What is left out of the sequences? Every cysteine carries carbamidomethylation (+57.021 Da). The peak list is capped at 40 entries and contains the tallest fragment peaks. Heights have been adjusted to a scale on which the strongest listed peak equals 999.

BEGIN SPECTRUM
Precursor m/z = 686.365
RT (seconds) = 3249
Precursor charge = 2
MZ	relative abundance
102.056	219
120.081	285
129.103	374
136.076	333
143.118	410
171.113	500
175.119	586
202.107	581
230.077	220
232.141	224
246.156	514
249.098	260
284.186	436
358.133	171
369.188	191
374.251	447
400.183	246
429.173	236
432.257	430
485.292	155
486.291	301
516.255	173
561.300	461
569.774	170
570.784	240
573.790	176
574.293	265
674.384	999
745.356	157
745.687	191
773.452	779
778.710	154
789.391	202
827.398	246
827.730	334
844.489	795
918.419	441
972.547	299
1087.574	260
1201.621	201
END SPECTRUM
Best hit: VANDQAVLESIGR
Estimated confidence: 99%
PTMs: none
Calculated mass: 1370.7154 Da
Source protein: Thylakoid lumen 15.0 kDa protein (oec?, D8LD75)
Measured neutral mass: 1370.715 Da
Stretches of unproven order: V1-A2, S10-I11
Fragment matches: 102.06 [immonium E] | 143.12 [a2] | 171.11 [b2] | 175.12 [y1] | 230.08 [internal-ND] | 232.14 [y2] | 358.13 [internal-NDQ] | 400.18 [b4] | 429.17 [internal-ANDQ] | 432.26 [y4] | 561.30 [y5] | 674.38 [y6] | 773.45 [y7] | 844.49 [y8] | 972.55 [y9] | 1087.57 [y10] | 1201.62 [y11]

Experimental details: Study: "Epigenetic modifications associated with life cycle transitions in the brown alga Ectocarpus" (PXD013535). The material is from Ectocarpus siliculosus. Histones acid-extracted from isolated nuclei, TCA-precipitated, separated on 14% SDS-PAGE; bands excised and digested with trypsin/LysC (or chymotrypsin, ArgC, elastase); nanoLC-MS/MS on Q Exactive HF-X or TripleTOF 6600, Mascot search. Sample conditions: strain: Ec32; material: histones from isolated nuclei; extract: acid-extracted histones, SDS-PAGE gel band, protease digest. The protein sample was treated with trypsin for digestion. Instrument: Q Exactive HF-X, HCD.